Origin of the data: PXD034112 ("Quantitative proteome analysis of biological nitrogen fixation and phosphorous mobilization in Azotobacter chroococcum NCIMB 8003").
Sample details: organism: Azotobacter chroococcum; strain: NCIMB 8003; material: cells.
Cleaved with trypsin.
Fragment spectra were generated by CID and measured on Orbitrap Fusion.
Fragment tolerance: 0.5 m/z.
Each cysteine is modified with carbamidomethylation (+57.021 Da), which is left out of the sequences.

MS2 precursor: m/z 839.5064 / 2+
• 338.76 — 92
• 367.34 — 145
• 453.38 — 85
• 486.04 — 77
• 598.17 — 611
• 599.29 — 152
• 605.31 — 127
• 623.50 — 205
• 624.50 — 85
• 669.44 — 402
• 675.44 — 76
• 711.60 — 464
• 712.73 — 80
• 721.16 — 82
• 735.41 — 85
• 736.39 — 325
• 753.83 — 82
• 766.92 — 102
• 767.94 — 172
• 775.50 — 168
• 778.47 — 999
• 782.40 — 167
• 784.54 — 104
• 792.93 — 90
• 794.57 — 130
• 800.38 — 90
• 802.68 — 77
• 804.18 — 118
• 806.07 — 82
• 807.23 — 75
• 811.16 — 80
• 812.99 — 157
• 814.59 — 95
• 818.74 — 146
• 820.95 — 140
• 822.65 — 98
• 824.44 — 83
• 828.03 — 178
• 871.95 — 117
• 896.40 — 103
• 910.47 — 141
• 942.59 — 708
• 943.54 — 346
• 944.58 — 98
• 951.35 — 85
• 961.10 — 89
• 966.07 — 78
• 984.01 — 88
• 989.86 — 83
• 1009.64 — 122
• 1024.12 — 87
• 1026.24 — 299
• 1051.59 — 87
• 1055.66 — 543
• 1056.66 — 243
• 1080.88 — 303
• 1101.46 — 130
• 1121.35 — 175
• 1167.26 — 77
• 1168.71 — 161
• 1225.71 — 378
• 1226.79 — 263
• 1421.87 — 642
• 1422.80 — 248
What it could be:
1) AGKPVGLICIAPALAAR: 0.99
Modifications: only the fixed ones | Elemental formula: C75H132N22O19S | Calculated mass: 1676.9760 Da | Backbone bonds with an ion: 9 of 16 | Precursor neutral mass: 1676.998 Da
Labelled peaks:
453.38  b5
623.50  b7
624.50  b7 M+1
669.44  y7
711.60  y14++
736.39  b8
775.50  y15++
782.40  y8
804.18  y16++
896.40  b9
942.59  y9
943.54  y9 M+1
1009.64  b10
1055.66  y10
1056.66  y10 M+1
1168.71  y11
1225.71  y12
1226.79  y12 M+1
1421.87  y14
1422.80  y14 M+1